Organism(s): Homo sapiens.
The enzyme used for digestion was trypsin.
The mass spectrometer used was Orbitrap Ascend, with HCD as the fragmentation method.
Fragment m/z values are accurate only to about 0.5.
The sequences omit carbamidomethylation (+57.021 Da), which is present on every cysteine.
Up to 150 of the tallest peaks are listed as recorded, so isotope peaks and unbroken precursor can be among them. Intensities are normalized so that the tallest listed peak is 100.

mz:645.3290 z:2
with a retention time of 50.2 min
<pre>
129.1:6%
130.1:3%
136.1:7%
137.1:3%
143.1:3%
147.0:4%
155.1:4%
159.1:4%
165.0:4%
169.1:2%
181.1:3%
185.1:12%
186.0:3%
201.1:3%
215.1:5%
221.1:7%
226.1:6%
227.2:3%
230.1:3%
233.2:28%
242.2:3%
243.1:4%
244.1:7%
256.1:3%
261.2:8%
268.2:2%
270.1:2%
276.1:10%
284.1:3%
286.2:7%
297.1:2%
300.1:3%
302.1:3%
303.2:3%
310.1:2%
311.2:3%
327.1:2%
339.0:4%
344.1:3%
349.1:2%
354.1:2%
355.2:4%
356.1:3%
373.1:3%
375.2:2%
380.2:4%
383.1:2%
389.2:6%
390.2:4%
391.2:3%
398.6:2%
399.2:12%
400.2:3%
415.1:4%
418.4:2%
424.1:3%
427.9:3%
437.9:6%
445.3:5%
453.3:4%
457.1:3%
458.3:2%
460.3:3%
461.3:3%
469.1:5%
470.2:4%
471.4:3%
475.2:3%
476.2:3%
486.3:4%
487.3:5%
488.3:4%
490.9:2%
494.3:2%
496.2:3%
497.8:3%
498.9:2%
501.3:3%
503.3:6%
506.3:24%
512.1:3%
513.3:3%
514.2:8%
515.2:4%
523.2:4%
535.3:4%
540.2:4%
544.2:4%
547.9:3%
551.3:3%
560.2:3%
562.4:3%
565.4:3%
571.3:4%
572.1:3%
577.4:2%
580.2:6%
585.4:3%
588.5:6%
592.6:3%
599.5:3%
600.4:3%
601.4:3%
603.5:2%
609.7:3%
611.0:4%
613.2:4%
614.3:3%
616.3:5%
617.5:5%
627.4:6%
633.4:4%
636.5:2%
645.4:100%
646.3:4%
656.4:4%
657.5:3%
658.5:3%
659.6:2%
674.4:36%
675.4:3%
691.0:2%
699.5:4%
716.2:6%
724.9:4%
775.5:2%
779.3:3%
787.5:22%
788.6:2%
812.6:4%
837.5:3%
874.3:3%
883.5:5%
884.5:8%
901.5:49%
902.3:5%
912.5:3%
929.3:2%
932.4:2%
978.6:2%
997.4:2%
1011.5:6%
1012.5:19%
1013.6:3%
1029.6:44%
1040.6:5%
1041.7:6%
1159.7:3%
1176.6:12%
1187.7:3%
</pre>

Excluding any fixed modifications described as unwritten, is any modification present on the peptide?
Yes, this peptide carries a heavy SILAC label on R10.

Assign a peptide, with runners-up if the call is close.
IFQNLCDITR[Label:13C(6)15N(4)] (near certain, 99%)

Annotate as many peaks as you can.
185.1,y1
286.2,y2
399.2,y3
514.2,y4
674.4,y5
787.5,y6
901.5,y7
1029.6,y8
1176.6,y9
261.2,b2
389.2,b3
503.3,b4
616.3,b5
268.2,y2-H2O
656.4,y5-H2O
883.5,y7-H2O
884.5,y7-NH3
1011.5,y8-H2O
1012.5,y8-NH3
506.3,y8-H2O^2
243.1,b2-H2O
486.3,b4-NH3
233.2,a2
400.2,y3 13C
675.4,y5 13C
788.6,y6 13C
902.3,y7 13C
1013.6,y8-NH3 13C

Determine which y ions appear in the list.
y1, y2, y3, y4, y5, y6, y7, y8 and y9.

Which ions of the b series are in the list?
b2, b3, b4 and b5.

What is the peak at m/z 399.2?
m/z: 399.2 | Ion: y3 | Description: the last 3 residues (ITR), charge 1+

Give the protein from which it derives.
Fanconi anemia group I protein (FANCI, Q9NVI1), residues 870 to 879.